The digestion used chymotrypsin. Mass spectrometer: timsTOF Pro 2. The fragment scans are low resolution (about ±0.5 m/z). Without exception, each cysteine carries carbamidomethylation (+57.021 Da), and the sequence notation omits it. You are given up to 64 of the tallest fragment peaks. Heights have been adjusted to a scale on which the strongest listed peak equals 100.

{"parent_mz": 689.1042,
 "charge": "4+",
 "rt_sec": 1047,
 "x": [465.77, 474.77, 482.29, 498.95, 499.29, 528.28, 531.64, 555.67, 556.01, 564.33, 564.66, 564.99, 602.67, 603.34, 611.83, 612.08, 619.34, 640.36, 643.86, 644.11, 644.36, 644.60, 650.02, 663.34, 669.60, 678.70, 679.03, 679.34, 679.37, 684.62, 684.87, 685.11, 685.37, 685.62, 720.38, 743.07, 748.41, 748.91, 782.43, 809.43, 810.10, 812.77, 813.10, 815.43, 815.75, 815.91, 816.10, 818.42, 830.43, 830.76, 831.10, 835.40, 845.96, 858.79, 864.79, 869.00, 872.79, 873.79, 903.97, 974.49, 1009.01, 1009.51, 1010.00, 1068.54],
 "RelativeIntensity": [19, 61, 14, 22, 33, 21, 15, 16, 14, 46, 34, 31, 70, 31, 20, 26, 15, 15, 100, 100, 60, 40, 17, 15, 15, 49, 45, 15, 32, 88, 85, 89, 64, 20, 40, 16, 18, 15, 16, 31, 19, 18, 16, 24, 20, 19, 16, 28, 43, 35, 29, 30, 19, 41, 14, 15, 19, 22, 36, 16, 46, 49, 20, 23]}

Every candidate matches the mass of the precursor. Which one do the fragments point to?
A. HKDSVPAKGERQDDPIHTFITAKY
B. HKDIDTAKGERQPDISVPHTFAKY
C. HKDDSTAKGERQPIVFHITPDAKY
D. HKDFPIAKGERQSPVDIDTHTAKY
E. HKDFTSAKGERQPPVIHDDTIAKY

The peptide is HKDFPIAKGERQSPVDIDTHTAKY (D).

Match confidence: 99%
Ion assignments: y4 (482.29), b4 (528.28), y5 (619.34), b11^2+ or b17^3+ (640.36), b18^3+ (679.03), p-H2O^4+ (684.62), y6 (720.38), b7 (809.43), y14^2+ (815.91), y7-NH3 (818.42), y22^3+ (830.43), y7 (835.40), b15^2+ (845.96)